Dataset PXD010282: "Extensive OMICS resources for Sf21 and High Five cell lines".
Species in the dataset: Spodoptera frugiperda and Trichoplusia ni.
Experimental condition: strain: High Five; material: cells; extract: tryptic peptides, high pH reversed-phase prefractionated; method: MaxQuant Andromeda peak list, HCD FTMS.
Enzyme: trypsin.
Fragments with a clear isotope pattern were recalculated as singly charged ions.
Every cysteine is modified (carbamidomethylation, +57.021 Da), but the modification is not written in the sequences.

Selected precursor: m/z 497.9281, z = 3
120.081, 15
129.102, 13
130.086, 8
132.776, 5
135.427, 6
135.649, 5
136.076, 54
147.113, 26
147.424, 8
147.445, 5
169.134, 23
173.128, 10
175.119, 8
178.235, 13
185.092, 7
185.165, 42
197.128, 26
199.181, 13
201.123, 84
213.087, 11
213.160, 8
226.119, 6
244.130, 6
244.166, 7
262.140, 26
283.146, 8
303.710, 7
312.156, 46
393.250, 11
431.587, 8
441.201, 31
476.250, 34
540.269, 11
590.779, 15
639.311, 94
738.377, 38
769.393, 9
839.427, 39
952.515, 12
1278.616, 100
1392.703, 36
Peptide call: DIDPVITVYTNNK
Confidence in the match: very high
PTMs: none | Mass error: +0.5 ppm | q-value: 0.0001 | Precursor neutral mass: 1490.762 Da | Order not shown by the fragments: D1-P4, T10-N12
Annotation:
120.081, 15 "unknown"
129.102, 13 "y1-H2O"
130.086, 8 "y1-NH3"
132.776, 5 "unknown"
135.427, 6 "unknown"
135.649, 5 "unknown"
136.076, 54 "imm. Y"
147.113, 26 "y1"
147.424, 8 "unknown"
147.445, 5 "unknown"
169.134, 23 "int(PV-CO)"
173.128, 10 "unknown"
175.119, 8 "unknown"
178.235, 13 "unknown"
185.092, 7 "int(DP-CO)"
185.165, 42 "int(VI-CO)"
197.128, 26 "int(PV)"
199.181, 13 "unknown"
201.123, 84 "a2"
213.087, 11 "int(DP)"
213.160, 8 "int(VI)"
226.119, 6 "unknown"
244.130, 6 "y2-NH3"
244.166, 7 "unknown"
262.140, 26 "unknown"
283.146, 8 "unknown"
303.710, 7 "unknown"
312.156, 46 "int(DPV)"
393.250, 11 "unknown"
431.587, 8 "unknown"
441.201, 31 "b4"
476.250, 34 "y4"
540.269, 11 "b5"
590.779, 15 "unknown"
639.311, 94 "y5"
738.377, 38 "y6"
769.393, 9 "unknown"
839.427, 39 "y7"
952.515, 12 "y8"
1278.616, 100 "unknown"
1392.703, 36 "unknown"